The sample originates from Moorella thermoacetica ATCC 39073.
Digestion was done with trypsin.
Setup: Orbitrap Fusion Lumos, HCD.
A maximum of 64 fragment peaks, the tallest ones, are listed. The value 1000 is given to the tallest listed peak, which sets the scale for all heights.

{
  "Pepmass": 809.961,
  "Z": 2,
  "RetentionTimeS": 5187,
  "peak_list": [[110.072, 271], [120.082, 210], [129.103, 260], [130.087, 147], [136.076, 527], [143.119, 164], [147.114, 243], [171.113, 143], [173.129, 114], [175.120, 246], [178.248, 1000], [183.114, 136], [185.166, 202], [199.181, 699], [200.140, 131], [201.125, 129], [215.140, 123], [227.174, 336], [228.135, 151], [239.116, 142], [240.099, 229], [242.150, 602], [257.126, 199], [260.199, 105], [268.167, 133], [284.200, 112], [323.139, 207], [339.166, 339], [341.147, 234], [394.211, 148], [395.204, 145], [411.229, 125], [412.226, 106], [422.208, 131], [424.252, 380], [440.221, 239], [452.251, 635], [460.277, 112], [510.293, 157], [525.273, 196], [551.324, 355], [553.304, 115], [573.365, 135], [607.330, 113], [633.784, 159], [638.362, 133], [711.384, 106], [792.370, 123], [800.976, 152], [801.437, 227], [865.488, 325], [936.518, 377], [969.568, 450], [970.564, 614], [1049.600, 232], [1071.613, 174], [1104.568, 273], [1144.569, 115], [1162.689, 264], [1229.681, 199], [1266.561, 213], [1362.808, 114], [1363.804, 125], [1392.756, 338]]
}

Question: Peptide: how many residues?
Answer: The peptide is 15 residues long.

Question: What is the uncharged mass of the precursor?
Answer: Result 1617.907 Da; calc: (m/z − 1.00728) × 2.

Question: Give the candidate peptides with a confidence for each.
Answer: QQTVILAGGLLNYTK - near certain, 99%

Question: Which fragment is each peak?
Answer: [(147.114, "y_1 +K"), (411.229, "y_3 +YT"), (525.273, "y_4 +N"), (638.362, "y_5 +L"), (865.488, "y_8 +GGL"), (936.518, "y_9 +A"), (1049.600, "y_10 +L"), (1162.689, "y_11 +I"), (1362.808, "y_13 +TV"), (257.126, "b_2 +QQ"), (129.103, "y_1-H2O"), (130.087, "y_1-NH3"), (239.116, "b_2-H2O"), (240.099, "b_2-NH3"), (341.147, "b_3-NH3"), (440.221, "b_4-NH3"), (553.304, "b_5-NH3"), (800.976, "prec-H2O++"), (801.437, "prec-NH3++"), (228.135, "internal GGL"), (242.150, "internal LAG"), (284.200, "internal GLL"), (136.076, "imm(Y)"), (1363.804, "y_13 isotope")]